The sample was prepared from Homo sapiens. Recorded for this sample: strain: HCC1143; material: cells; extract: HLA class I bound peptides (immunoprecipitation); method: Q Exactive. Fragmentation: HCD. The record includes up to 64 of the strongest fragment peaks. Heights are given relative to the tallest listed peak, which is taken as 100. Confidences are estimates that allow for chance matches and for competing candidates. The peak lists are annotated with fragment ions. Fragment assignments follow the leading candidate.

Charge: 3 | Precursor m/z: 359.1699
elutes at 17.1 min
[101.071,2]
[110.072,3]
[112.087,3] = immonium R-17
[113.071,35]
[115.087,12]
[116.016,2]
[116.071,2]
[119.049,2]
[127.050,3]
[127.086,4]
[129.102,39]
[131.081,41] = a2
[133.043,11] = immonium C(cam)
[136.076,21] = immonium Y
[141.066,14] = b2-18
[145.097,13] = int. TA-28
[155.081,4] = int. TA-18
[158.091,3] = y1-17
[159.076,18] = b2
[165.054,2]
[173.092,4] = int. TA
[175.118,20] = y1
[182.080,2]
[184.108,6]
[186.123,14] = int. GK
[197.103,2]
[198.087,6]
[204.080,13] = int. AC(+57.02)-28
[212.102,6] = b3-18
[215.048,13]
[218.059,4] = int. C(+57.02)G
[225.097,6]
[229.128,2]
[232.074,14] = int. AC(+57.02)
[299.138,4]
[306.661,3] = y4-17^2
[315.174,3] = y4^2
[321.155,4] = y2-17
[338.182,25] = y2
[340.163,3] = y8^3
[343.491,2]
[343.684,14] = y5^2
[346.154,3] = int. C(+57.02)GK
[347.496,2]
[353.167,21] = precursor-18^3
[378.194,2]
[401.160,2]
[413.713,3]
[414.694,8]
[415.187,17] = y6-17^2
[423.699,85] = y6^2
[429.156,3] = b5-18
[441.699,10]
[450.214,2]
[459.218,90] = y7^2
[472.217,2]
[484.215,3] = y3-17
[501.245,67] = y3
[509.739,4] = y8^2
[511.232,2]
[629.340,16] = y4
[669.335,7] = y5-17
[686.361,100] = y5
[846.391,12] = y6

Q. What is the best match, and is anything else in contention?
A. GTAC(+57.02)GKYYR (prob. 99%)